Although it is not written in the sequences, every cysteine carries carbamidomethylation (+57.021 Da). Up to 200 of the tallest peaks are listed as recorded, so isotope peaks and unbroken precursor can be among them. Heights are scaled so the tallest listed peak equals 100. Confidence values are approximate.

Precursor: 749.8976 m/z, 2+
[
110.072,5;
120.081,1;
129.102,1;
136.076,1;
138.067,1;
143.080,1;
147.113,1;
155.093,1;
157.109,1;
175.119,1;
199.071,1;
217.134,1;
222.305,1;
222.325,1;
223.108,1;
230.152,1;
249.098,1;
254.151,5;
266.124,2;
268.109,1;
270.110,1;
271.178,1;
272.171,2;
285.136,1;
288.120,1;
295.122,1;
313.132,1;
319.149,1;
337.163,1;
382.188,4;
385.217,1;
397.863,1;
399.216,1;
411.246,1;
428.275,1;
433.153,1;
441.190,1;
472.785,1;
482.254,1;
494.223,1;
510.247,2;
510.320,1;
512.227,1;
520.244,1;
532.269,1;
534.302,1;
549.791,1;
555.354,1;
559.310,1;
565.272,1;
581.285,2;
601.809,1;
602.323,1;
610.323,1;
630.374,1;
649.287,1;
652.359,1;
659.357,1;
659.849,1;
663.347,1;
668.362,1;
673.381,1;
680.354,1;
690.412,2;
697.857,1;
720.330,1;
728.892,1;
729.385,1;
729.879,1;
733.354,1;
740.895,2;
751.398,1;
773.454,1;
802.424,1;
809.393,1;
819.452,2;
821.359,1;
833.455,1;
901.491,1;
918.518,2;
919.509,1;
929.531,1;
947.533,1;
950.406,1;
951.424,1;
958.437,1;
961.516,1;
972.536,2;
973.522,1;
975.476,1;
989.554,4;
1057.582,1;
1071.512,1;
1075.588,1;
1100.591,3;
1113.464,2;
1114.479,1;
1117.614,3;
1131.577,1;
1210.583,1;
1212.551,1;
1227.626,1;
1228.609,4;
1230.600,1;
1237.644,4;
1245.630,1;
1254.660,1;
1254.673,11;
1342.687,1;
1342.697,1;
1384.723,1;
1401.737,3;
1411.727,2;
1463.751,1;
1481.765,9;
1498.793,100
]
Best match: PFHQAVEYVRPR, 99%
Elemental formula: C69H103N21O17; Theoretical neutral mass: 1497.7841 Da; Error: -2.3 ppm; Explained intensity: 74%; Cleavages seen: 10 of 11; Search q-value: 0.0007; Neutral mass: 1497.781 Da; Residues whose order the peaks leave open: Y8-V9
Marked peaks: 110.072 [imm. H] | 120.081 [imm. F] | 136.076 [imm. Y] | 157.109 [y1-H2O] | 175.119 [y1] | 217.134 [a2] | 272.171 [y2] | 337.163 [internal HQA] | 382.188 [b3] | 411.246 [y3-NH3] | 428.275 [y3] | 482.254 [a4] | 510.247 [b4] | 510.320 [y4-NH3] | 559.310 [y9^2] | 581.285 [b5] | 652.359 [a6] | 673.381 [y5-NH3] | 680.354 [b6] | 690.412 [y5] | 740.895 [prec-H2O^2] | 802.424 [y6-NH3] | 809.393 [b7] | 819.452 [y6] | 901.491 [y7-NH3] | 918.518 [y7] | 972.536 [y8-NH3] | 989.554 [y8] | 1100.591 [y9-NH3] | 1117.614 [y9] | 1227.626 [b10] | 1237.644 [y10-NH3] | 1254.673 [y10] | 1384.723 [y11-NH3] | 1401.737 [y11] | 1498.793 [prec]

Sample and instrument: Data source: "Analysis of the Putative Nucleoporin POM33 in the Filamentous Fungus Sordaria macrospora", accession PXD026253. The sample comes from Sordaria macrospora. Recorded for this sample: material: mycelium; medium: biomalt maize medium (BMM), liquid; time: 3 days growth; extract: anti-TagRFP-T pulldown, in-gel tryptic digest. Proteolytic enzyme: trypsin. Mass spectrometer used: Q Exactive HF. Peaks come from MaxQuant's processed lists, in which most multiply charged fragments are given as 1+.